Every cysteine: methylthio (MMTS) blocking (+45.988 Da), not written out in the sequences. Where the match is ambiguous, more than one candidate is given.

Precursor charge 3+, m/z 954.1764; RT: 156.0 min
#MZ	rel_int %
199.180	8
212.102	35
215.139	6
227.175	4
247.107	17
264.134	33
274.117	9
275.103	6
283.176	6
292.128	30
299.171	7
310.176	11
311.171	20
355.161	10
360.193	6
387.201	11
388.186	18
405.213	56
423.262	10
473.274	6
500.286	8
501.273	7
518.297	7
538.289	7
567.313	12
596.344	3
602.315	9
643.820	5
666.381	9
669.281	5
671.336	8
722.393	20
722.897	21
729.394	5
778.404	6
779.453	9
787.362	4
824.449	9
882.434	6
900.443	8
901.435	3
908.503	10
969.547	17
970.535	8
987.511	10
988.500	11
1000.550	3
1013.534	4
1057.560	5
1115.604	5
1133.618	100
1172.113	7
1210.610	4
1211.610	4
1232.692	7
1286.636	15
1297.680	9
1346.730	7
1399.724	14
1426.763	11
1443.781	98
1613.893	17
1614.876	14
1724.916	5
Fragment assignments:
LI-CO internal	199.18
PN internal	212.10
IT internal	215.14
LI internal	227.18
a2	264.13
b2-H2O	274.12
b2-NH3	275.10
b2	292.13
IQG internal	299.17
y2	310.18
PNV internal	311.17
PQE internal	355.16
b3-H2O	387.20
b3-NH3	388.19
b3	405.21
y3	423.26
b4-H2O	500.29
b4-NH3	501.27
b4	518.30
y4	538.29
y9^2	567.31
b5-NH3	602.32
y5	666.38
y12^2	722.39
y12^2 13C	722.90
b6-H2O	729.39
b8-H2O	901.44
y7	908.50
y19^2	1057.56
y9-H2O	1115.60
y9	1133.62
y21^2	1172.11
y10	1232.69
b12-H2O	1286.64
y11	1346.73
b13-H2O	1399.72
y12-NH3	1426.76
y12	1443.78
y14	1613.89
y15-NH3	1724.92
Peptide matches:
1) QYLITQN[+0.9840]GSIQGLPNVPQELKDLYK	moderate, 80%
2) QYLITQNGSIQ[+0.9840]GLPNVPQELKDLYK	very weak, 15%
The doubt is over which residue is modified.
Species: Saccharomyces cerevisiae | Precursor neutral mass: 2859.507 Da

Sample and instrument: The sample material stems from Saccharomyces cerevisiae. Recorded for this sample: material: whole cell lysate, affinity pulldown eluate; medium: YPD; time: mid-exponential phase. Proteolysis was carried out with trypsin. The mass spectrometer used for acquisition was Q Exactive.